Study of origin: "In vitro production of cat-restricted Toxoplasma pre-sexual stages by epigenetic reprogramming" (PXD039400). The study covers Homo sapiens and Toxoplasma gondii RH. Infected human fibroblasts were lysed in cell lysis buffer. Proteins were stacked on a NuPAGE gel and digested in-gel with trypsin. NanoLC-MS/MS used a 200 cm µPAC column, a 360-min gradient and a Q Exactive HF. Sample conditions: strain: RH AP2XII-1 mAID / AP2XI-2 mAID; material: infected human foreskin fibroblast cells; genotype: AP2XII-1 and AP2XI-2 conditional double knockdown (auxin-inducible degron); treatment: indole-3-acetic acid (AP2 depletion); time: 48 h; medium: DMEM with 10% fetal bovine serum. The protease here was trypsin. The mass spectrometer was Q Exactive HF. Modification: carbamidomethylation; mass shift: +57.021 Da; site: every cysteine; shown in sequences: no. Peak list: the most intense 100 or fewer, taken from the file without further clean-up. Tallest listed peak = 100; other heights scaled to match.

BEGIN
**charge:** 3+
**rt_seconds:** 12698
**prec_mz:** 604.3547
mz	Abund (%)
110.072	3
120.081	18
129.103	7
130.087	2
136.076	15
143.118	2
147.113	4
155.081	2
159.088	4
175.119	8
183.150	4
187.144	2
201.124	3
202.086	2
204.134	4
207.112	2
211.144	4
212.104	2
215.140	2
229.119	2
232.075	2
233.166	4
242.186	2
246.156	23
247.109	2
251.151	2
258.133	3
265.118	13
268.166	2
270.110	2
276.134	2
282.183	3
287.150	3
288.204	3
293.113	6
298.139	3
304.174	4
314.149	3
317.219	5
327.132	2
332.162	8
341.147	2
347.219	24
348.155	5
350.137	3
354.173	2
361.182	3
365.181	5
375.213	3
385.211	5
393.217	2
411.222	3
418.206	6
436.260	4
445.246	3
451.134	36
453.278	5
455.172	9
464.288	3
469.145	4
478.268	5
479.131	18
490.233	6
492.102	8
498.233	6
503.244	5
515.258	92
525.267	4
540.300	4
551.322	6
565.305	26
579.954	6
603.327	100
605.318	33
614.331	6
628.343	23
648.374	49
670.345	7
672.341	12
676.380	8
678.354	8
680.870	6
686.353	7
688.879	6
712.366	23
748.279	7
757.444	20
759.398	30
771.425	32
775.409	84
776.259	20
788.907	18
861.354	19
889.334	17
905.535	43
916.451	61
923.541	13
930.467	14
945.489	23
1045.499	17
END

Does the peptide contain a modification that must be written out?
The answer is no.

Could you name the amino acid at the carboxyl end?
Arginine, written R.

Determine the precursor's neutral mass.
The m/z less the proton mass (1.00728), all multiplied by 3, is 1810.042 Da.

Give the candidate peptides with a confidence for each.
IKEVPLAATLFIPGDAR
ID confidence: almost certain
Other possibilities: n/a

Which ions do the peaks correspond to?
175.119: y1 +R, 246.156: y2 +A, 361.182: y3 +D, 418.206: y4 +G, 515.258: y5 +P, 258.133: y5++, 628.343: y6 +I, 775.409: y7 +F, 242.186: b2 +IK, 498.233: y5-NH3, 905.535: b9-H2O, 268.166: internal IPG, 270.110: internal PGD, 282.183: internal PLA, 341.147: internal PGDA, 120.081: imm(F)

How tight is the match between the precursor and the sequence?
Using the theoretical m/z of 604.3524, one obtains an error of +3.9 ppm.

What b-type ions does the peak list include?
b2.

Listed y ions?
y1, y2, y3, y4, y5, y6 and y7.